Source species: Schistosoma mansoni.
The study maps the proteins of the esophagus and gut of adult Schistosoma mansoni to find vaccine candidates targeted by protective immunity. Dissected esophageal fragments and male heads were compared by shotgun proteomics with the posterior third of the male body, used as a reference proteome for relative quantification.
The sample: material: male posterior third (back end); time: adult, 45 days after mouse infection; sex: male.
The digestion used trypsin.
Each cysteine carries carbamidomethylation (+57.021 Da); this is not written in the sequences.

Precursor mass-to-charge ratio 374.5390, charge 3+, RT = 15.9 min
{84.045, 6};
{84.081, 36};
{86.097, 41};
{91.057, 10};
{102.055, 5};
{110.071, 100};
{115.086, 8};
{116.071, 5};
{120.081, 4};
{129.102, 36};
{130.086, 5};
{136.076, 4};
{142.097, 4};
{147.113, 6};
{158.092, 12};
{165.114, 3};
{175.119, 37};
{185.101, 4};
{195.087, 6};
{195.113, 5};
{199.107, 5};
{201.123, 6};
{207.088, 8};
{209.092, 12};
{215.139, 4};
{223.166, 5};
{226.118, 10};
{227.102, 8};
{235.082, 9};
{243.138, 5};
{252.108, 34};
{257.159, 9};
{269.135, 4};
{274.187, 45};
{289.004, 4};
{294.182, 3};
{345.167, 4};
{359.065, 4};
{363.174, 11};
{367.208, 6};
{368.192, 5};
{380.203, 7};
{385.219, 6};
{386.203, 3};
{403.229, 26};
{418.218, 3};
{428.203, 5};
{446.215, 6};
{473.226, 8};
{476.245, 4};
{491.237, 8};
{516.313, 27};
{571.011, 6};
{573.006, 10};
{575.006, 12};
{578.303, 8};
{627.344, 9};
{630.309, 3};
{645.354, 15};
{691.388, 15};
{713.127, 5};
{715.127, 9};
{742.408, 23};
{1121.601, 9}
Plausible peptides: {"HNKPEIEVR": "very strong"}
Modifications: none
Explained intensity: 65%
Source protein: Actin-related protein 2/3 complex subunit 4 (A0A5K4FDI4)
Observed mass: 1120.595 Da
Residues whose order the peaks leave open: H1-N2
Assignments:
m/z 110.07: Imm-H
m/z 274.19: y2
m/z 86.10: Imm-L/I
m/z 175.12: y1
m/z 84.08: Imm-K-NH3
m/z 252.11: b2
m/z 516.31: y4
m/z 403.23: y3
m/z 742.41: y6
m/z 645.35: y5
m/z 209.09: internal PE-H2O
m/z 158.09: y1-NH3
m/z 363.17: b3-NH3
m/z 627.34: y5-H2O
m/z 235.08: b2-NH3
m/z 257.16: y2-NH3
m/z 1121.60: precursor
m/z 227.10: internal PE
m/z 380.20: b3
m/z 84.05: Imm-E-H2O
m/z 385.22: y3-H2O
m/z 102.06: Imm-E
m/z 199.11: internal PE-CO
m/z 386.20: y3-NH3